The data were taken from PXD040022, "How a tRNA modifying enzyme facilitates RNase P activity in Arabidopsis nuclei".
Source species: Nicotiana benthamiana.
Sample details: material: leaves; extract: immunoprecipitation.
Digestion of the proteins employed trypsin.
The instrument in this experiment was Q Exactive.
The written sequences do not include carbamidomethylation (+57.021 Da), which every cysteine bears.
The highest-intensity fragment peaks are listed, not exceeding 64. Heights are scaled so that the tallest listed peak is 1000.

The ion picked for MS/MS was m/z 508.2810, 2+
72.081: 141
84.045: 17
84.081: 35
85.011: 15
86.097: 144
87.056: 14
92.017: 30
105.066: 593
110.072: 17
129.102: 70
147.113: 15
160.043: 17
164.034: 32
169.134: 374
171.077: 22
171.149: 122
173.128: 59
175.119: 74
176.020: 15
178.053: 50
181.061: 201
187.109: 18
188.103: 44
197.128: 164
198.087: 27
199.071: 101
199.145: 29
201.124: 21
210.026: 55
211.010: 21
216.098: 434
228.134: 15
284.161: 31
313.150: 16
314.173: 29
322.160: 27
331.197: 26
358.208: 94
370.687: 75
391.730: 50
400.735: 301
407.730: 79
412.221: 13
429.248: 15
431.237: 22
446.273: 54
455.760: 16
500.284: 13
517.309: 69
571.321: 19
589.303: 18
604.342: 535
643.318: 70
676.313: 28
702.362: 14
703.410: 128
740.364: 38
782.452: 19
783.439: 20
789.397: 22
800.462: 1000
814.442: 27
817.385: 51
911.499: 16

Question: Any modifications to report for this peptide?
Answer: No modification to report.

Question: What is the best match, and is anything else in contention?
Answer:
1. SQPVSASALR, 0.99

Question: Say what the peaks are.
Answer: 72.08 -> Imm-V; 84.05 -> Imm-Q-17; 86.10 -> Imm-L/I; 169.13 -> internal PV-28; 175.12 -> y1; 187.11 -> internal VS; 188.10 -> a2; 197.13 -> internal PV; 198.09 -> b2-18; 199.07 -> b2-17; 216.10 -> b2; 284.16 -> internal PVS; 313.15 -> b3; 391.73 -> y8-18(2+); 400.74 -> y8(2+); 412.22 -> b4; 429.25 -> y4-17; 446.27 -> y4; 455.76 -> y9-18(2+); 500.28 -> y5-17; 517.31 -> y5; 604.34 -> y6; 703.41 -> y7; 782.45 -> y8-18; 783.44 -> y8-17; 800.46 -> y8; 911.50 -> y9-17

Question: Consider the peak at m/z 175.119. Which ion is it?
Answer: m/z 175.119 is labelled y1, which refers to the last residue (R), charge 1+.

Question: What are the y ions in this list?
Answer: y1, y4, y5, y6, y7 and y8.

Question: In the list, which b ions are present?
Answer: b2, b3 and b4.